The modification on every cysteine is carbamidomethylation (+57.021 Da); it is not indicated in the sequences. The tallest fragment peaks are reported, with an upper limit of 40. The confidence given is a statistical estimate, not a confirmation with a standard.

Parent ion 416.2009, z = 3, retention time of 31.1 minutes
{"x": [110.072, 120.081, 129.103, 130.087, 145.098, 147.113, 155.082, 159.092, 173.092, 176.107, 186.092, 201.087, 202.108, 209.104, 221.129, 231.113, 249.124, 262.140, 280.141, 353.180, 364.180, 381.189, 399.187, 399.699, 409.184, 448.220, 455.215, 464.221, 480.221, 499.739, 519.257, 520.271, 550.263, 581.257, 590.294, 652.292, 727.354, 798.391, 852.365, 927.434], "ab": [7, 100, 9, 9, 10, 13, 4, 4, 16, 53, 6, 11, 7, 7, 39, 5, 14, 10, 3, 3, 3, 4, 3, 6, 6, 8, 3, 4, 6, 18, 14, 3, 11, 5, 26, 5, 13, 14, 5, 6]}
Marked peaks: 147.11 (y1 +K) | 262.14 (y2 +D) | 448.22 (y3 +W) | 519.26 (y4 +A) | 590.29 (y5 +A) | 727.35 (y6 +H) | 364.18 (y6++) | 798.39 (y7 +A) | 399.70 (y7++) | 927.43 (y8 +E) | 464.22 (y8++) | 499.74 (y9++ +A) | 550.26 (y10++ +T) | 249.12 (b2 +FT) | 129.10 (y1-H2O) | 130.09 (y1-NH3) | 455.22 (y8-H2O++) | 231.11 (b2-H2O) | 221.13 (a2) | 145.10 (TA-CO internal) | 155.08 (TA-H2O internal) | 173.09 (TA internal) | 201.09 (AE internal) | 209.10 (AH internal) | 280.14 (AHA internal) | 409.18 (AEAH internal) | 110.07 (imm H) | 120.08 (imm F) | 159.09 (imm W)
Peptide matches:
  FTAEAHAAWDK, 99%
Modifications: none
Molecular formula: C57H79N15O17
Theoretical neutral mass: 1245.5778 Da
Mass error: +2.4 ppm
Explained intensity: 80%
Bond coverage: 10 of 10
Source protein: Hemoglobin subunit zeta (HBZ, P02008)
Location: 118-128
Order not fixed by the main ion series: none

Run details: Taxonomy: Homo sapiens. The fragments were produced by HCD.